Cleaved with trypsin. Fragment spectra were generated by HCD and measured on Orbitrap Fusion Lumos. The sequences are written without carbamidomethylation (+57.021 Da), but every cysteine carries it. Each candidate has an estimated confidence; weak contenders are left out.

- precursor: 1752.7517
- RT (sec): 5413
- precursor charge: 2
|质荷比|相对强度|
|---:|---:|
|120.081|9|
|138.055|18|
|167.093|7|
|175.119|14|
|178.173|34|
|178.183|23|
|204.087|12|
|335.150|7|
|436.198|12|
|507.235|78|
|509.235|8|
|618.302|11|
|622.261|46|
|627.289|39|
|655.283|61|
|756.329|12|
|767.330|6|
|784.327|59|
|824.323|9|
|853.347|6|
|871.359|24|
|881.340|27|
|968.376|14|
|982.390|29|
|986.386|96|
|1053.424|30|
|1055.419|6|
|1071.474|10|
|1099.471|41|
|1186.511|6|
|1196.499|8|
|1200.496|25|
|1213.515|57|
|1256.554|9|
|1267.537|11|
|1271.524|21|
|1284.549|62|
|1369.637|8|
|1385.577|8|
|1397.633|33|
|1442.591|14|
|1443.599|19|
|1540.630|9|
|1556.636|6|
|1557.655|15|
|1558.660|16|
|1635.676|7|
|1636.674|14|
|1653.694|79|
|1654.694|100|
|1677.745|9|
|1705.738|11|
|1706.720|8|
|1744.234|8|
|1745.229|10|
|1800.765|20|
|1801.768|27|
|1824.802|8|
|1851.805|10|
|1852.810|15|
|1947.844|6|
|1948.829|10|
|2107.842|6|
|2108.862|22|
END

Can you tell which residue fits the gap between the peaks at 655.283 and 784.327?
Between the peaks lies a gap of 129.044, matching glutamate (E), for which the residue mass is 129.043.

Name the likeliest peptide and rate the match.
[Gln->pyro-Glu]-QTFTGHESDINAICFFPNGNAFATGSDDATCR (99%)

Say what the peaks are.
imm. F at 120.08, y1 at 175.12, y2 at 335.15, y3 at 436.20, y4 at 507.24, y5 at 622.26, a6 at 627.29, b6 at 655.28, a7 at 756.33, b7 at 784.33, y7 at 824.32, b8-H2O at 853.35, b8 at 871.36, y8 at 881.34, b9-H2O at 968.38, y9 at 982.39, b9 at 986.39, y10 at 1053.42, a10 at 1071.47, b10 at 1099.47, y11 at 1200.50, b11 at 1213.52, a12 at 1256.55, y12 at 1271.52, b12 at 1284.55, a13 at 1369.64, y13 at 1385.58, b13 at 1397.63, y14 at 1442.59, y14 isotope at 1443.60, b14-NH3 at 1540.63, y15 at 1556.64, b14 at 1557.66, b14 isotope at 1558.66, y16-H2O at 1635.68, y16-NH3 at 1636.67, y16 at 1653.69, y16 isotope at 1654.69, p-NH3^2 at 1744.23, y17 at 1800.77, y17 isotope at 1801.77, b16 at 1851.81, b16 isotope at 1852.81, y18 at 1947.84

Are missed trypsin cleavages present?
None present.

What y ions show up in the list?
y1, y2, y3, y4, y5, y7, y8, y9, y10, y11, y12, y13, y14, y15, y16, y17 and y18.